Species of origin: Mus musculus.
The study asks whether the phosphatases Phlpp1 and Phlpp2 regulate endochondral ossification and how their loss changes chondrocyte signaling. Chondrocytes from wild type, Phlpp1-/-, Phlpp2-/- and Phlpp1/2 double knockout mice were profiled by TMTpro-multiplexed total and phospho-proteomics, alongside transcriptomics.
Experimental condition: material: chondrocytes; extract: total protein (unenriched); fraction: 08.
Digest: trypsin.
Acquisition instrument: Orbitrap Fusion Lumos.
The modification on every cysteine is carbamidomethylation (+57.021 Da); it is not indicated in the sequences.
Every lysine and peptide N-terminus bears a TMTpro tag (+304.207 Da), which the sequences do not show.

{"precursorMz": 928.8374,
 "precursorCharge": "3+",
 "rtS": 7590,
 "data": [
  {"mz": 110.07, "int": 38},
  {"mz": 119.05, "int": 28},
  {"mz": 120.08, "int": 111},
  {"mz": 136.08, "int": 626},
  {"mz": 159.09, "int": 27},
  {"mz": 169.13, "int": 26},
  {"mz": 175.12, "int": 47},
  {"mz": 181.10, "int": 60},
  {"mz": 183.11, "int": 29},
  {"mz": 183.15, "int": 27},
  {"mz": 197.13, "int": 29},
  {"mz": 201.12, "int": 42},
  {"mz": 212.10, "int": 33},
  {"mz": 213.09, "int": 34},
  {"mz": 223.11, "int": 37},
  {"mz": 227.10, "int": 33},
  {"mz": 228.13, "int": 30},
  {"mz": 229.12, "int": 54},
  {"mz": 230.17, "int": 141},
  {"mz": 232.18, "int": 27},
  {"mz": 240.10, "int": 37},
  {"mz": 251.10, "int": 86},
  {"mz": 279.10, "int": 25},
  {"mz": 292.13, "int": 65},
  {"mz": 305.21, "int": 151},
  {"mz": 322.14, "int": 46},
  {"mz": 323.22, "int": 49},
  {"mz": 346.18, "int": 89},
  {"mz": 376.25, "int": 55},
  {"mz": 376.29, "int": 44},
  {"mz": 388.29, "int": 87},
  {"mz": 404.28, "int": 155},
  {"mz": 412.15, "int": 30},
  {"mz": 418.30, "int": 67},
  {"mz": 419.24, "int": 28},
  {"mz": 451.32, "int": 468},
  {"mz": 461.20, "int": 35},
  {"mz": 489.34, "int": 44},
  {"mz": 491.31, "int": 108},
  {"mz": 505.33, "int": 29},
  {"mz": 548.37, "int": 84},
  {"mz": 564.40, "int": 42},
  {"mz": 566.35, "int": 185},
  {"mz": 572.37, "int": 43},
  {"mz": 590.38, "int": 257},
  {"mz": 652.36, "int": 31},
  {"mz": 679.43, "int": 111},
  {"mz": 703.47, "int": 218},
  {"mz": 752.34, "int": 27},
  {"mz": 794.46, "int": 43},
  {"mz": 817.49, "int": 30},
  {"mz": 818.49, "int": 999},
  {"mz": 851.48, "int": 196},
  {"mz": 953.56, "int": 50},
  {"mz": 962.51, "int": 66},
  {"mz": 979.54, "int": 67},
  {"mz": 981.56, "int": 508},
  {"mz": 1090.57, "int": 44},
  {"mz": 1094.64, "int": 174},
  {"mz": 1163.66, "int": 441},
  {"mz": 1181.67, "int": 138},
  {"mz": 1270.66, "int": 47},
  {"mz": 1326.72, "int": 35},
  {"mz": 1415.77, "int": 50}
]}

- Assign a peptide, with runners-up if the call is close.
  VSVLDYLSYAVYQQGDLDK, firm, 99%

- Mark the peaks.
  818.49 [b5] | 136.08 [imm Y] | 981.56 [b6] | 451.32 [y1] | 1163.66 [b8-H2O] | 590.38 [b3] | 703.47 [b4] | 851.48 [y5] | 566.35 [y2] | 1094.64 [b7] | 404.28 [b1] | 305.21 [intact tag] | 1181.67 [b8] | 679.43 [y3] | 491.31 [b2] | 251.10 [int. SY] | 979.54 [y6] | 962.51 [y6-NH3] | 292.13 [int. YQ] | 229.12 [int. LD] | 953.56 [a6] | 1415.77 [b10] | 1270.66 [y8] | 322.14 [int. SYA] | 1090.57 [y7-NH3] | 376.29 [a1] | 572.37 [b3-H2O] | 794.46 [y4] | 201.12 [int. LS] | 223.11 [int. SY-CO] | 1326.72 [b9-H2O] | 183.11 [int. LS-H2O] | 279.10 [int. DY]

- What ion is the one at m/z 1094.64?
  The peak at m/z 1094.64 is assigned to b7, which represents the first 7 residues (VSVLDYL), charge 1+.

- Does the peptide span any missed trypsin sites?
  No missed sites.

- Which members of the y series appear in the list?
  y1, y2, y3, y4, y5, y6 and y8.